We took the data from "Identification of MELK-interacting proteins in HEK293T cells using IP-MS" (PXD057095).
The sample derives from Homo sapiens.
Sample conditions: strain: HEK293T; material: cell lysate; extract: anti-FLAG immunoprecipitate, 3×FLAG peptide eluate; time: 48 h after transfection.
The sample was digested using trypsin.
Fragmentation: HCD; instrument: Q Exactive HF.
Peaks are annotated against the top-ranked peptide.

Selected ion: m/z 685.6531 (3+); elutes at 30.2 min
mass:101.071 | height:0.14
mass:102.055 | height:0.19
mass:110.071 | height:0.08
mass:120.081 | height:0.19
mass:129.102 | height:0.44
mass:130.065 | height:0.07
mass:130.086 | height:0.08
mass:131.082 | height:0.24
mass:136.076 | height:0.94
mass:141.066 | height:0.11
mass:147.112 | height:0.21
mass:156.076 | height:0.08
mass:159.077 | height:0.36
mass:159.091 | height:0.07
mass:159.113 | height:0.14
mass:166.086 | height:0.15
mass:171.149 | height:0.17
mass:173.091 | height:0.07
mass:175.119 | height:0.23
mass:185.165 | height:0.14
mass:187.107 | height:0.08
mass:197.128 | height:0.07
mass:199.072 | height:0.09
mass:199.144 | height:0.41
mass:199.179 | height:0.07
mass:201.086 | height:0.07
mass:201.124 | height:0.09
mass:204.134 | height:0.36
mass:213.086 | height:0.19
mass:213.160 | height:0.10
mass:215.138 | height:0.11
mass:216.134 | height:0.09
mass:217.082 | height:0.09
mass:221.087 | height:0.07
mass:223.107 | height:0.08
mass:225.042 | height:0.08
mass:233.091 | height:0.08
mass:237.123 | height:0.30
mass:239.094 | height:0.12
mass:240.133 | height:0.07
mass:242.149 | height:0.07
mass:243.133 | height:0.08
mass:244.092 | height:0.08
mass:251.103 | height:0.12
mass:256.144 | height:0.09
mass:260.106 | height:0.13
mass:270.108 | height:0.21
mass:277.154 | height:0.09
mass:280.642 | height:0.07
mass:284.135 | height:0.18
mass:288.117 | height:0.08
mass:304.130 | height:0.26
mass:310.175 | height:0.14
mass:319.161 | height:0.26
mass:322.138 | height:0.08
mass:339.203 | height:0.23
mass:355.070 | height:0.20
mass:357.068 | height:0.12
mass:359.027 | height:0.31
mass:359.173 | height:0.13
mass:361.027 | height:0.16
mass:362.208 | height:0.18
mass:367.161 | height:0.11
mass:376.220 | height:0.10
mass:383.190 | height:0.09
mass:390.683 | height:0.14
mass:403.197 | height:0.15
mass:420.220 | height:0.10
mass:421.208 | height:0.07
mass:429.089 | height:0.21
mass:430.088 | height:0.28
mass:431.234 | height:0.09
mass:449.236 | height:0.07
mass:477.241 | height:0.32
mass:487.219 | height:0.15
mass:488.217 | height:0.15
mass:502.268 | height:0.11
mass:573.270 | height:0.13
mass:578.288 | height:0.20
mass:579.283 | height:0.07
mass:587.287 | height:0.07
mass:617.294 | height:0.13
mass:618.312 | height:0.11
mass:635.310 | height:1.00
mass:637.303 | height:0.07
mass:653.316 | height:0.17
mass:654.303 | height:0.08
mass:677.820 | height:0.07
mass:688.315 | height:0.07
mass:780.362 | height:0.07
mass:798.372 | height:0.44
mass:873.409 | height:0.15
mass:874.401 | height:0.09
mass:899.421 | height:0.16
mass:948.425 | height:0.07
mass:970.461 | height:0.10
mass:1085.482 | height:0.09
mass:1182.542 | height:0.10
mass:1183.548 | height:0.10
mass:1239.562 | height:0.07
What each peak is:
- imm(E), 102.055
- a_2, 131.082
- imm(Y), 136.076
- b_2-H2O, 141.066
- b_2, 159.077
- imm(W), 159.091
- y_1, 175.119
- b_3-H2O, 270.108
- y_6-H2O++, 280.642
- b_3, 288.117
- int TYG-H2O, 304.130
- int TYG, 322.138
- y_8-H2O++, 390.683
- y_4-NH3, 403.197
- y_4, 420.220
- y_5, 477.241
- y_6, 578.288
- y_7-H2O, 617.294
- y_7, 635.310
- y_8-H2O, 780.362
- y_8, 798.372
- b_8, 873.409
- y_9, 899.421
- b_9, 970.461
- b_10, 1085.482
- y_12, 1182.542
- y_12 isotope, 1183.548
- b_12-H2O, 1239.562
Peptide call: ASESSKPWPDATYGTGSASR (99%)
Mods: none; Chemical formula: C87H131N25O33; Precursor mass error: +1.6 ppm; Matched intensity: 39%; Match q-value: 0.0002; Source protein: Thyroid hormone receptor-associated protein 3 (THRAP3, Q9Y2W1); Protein positions: 216-235; Precursor neutral mass: 2053.937 Da; Order not fixed by the main ion series: A1-S2, S4-W8, S17-S19